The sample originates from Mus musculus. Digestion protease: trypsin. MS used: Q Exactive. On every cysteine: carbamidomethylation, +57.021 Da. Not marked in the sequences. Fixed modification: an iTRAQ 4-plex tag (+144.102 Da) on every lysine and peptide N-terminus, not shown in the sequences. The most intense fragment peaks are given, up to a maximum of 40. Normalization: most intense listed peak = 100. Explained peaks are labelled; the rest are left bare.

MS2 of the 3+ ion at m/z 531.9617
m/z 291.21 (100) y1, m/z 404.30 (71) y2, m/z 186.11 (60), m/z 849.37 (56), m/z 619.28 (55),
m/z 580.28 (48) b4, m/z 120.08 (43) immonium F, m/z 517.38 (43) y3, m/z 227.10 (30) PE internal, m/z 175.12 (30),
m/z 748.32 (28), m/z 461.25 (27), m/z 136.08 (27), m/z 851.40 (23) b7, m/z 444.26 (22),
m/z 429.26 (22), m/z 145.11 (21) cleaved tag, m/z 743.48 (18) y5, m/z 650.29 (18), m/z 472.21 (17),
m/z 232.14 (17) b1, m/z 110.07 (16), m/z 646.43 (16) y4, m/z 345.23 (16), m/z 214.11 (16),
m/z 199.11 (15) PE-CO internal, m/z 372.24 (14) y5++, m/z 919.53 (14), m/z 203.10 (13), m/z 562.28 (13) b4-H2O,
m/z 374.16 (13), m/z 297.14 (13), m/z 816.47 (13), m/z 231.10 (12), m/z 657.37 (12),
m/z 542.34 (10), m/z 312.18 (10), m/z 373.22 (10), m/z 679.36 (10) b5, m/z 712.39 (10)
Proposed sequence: SFSNVGDPEIIK - 0.99
Modifications: only the fixed ones
Calculated monoisotopic mass: 1592.8654 Da
Intensity explained: 47%
Species: Mus musculus
Precursor neutral mass: 1592.863 Da
Stretches of unproven order: F2-N4, G6-D7